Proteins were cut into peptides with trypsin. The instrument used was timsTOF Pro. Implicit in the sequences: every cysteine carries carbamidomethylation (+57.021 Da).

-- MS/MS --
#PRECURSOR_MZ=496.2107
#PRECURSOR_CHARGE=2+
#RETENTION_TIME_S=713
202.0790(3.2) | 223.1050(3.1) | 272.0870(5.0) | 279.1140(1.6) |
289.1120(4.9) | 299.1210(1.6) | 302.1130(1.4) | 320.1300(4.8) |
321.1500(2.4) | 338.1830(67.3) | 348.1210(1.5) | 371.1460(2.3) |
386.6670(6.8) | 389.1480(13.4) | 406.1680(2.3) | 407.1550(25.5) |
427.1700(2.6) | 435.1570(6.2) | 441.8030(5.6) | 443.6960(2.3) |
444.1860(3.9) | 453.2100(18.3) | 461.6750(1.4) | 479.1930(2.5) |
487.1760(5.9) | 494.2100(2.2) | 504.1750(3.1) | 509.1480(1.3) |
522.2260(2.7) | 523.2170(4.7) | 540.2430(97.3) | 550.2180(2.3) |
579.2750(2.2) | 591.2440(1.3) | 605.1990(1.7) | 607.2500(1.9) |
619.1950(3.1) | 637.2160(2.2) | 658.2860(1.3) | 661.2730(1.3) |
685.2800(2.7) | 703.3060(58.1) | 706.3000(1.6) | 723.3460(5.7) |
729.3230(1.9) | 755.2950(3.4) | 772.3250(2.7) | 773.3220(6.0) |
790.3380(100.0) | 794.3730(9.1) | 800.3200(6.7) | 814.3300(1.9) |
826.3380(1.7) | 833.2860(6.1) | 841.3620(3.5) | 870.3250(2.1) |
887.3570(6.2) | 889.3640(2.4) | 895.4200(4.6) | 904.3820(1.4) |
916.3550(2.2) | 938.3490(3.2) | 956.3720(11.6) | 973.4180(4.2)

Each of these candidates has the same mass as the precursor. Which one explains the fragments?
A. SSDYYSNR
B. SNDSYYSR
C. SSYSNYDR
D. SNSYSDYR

It is D, SNSYSDYR.

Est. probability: 0.99
What each peak is: {"272.0870": "b3-NH3", "289.1120": "b3", "338.1830": "y2", "386.6670": "y6-H2O²⁺", "444.1860": "y7-NH3²⁺", "453.2100": "y3", "522.2260": "y4-H2O", "523.2170": "y4-NH3", "540.2430": "y4", "637.2160": "b6-NH3", "703.3060": "y5", "772.3250": "y6-H2O", "790.3380": "y6", "887.3570": "y7-NH3", "904.3820": "y7"}